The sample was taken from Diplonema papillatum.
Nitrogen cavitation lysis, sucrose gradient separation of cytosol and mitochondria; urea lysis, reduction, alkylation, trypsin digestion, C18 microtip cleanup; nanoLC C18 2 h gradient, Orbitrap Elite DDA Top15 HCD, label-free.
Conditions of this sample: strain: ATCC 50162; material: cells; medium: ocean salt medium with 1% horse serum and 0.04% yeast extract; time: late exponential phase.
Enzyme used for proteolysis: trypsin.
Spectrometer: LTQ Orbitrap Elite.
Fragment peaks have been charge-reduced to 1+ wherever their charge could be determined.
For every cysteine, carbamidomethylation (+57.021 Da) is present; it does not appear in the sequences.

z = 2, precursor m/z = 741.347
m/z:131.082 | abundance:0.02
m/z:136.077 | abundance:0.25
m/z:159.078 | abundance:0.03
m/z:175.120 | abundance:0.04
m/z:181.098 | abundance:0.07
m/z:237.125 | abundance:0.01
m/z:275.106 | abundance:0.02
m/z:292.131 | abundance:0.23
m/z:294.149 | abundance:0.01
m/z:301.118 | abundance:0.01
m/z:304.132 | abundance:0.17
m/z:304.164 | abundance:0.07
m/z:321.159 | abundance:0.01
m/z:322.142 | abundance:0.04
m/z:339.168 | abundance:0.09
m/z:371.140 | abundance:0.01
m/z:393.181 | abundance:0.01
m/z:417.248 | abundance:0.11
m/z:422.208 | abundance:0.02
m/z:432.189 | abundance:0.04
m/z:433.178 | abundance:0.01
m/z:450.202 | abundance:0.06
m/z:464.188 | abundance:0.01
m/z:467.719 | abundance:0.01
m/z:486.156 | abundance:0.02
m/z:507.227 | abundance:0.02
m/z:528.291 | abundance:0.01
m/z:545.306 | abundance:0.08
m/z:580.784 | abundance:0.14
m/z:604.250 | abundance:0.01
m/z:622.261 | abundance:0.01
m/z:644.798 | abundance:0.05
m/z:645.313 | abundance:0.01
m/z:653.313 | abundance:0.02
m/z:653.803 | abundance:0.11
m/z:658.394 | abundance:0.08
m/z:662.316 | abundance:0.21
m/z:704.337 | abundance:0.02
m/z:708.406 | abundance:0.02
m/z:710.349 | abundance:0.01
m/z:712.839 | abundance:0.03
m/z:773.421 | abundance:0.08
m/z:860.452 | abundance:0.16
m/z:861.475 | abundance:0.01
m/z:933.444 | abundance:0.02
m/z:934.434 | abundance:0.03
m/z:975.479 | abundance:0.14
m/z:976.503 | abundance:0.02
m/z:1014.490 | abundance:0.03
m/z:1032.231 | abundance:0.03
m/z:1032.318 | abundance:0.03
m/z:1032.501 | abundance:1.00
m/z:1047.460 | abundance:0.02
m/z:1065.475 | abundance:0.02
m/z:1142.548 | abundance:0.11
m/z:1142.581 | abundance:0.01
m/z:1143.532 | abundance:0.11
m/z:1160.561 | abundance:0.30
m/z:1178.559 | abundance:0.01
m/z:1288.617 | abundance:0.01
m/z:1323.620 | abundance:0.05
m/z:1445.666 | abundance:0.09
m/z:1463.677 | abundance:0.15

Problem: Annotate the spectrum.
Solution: y1 = 175.120, y2 = 304.164, y3 = 417.248, y4 = 545.306, y5 = 658.394, y6 = 773.421, y7 = 860.452, y8 = 975.479, y9 = 1032.501, y10 = 1160.561, y10^2+ = 580.784, y11 = 1323.620, y11^2+ = 662.316, y12^2+ = 712.839, b2 = 159.078, b3 = 322.142, b4 = 450.202, b5 = 507.227, y9-H2O = 1014.490, y10-H2O = 1142.548, y10-NH3 = 1143.532, y11-H2O^2+ = 653.313, y11-NH3^2+ = 653.803, b3-H2O = 304.132, b4-H2O = 432.189, b4-NH3 = 433.178, a2 = 131.082, a3 = 294.149, a4 = 422.208, int YQ = 292.131, int QGD = 301.118, int TYQ = 393.181, immonium Y = 136.077

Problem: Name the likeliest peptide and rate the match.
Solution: GTYQGDSDLQLER
Certainty: 0.99

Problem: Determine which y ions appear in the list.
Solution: y1, y2, y3, y4, y5, y6, y7, y8, y9, y10, y11 and y12.

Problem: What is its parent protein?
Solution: Tubulin beta chain (Btub, D9YM19), residues 27 to 39.